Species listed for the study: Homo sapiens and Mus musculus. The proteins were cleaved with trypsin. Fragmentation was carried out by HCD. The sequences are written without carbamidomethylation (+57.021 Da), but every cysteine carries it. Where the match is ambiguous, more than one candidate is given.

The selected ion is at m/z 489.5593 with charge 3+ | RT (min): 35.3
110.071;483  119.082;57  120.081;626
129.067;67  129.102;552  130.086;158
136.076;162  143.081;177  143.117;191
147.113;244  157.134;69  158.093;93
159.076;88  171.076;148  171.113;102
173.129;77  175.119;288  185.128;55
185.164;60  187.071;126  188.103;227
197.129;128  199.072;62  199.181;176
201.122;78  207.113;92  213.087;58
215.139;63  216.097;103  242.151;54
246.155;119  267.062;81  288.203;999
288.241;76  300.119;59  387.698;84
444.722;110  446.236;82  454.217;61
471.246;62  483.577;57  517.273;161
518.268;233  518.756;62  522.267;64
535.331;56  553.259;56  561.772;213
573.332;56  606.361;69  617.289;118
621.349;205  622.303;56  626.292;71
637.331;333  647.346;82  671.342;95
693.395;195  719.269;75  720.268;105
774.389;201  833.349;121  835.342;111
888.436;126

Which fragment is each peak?
  288.203 y2+
  120.081 immonium F
  110.071 immonium H
  637.331 y5+
  175.119 y1+
  188.103 a2+
  561.772 y9++
  774.389 y6+
  888.436 y7+
  617.289 y10-H2O++
  444.722 y7++
  216.097 b2+
  158.093 y1-NH3+
  387.698 y6++
  626.292 y10++
  199.072 b2-NH3+
  553.259 y9-NH3++

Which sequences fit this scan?
NTESFNHFSDLR (confidence 0.99)

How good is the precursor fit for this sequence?
The error is -1.7 ppm, given a calculated m/z of 489.5601.

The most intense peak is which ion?
m/z 288.203 represents y2+, namely the last 2 residues (LR), charge 1+.

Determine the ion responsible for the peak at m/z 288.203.
m/z 288.203 is labelled y2+, which refers to the last 2 residues (LR), charge 1+.